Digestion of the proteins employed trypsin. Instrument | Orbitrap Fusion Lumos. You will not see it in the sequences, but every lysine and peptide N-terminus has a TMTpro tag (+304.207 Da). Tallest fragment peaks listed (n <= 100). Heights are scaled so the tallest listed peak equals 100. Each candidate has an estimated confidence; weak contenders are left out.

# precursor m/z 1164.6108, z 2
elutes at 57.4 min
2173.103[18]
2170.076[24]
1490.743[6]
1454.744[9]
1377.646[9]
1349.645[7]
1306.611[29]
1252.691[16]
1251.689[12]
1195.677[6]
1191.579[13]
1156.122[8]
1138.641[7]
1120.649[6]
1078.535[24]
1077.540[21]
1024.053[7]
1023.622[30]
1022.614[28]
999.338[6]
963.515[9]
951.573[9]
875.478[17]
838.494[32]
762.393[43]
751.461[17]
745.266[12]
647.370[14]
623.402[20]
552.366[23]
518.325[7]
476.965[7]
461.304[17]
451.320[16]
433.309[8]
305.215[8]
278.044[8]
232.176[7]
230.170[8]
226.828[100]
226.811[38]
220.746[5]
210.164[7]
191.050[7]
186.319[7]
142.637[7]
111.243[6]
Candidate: GVGEDISDGGN[Deamidated]AISGAATK, probability 0.99
Modifications: deamidation on N11
Molecular formula: C85[13C]14H164N22[15N]4O37
Monoisotopic mass: 2327.2102 Da
Precursor mass error: -1.3 ppm
Explained intensity: 57%
Bond coverage: 14 of 18
Observed mass: 2327.207 Da
Order taken from the database: G1-V2, S7-D8, G15-A16
Ions assigned: 305.215 cleaved tag | 433.309 a(2) | 451.320 y(1) | 461.304 b(2) | 518.325 b(3) | 552.366 y(2) | 623.402 y(3) | 647.370 b(4) | 751.461 y(5) | 762.393 b(5) | 838.494 y(6) | 875.478 b(6) | 951.573 y(7) | 1022.614 y(8) | 1023.622 y(8)+i | 1077.540 b(8) | 1078.535 b(8)+i | 1191.579 b(10) | 1251.689 y(11) | 1252.691 y(11)+i | 1306.611 b(11) | 1349.645 a(12) | 1377.646 b(12) | 1490.743 b(13)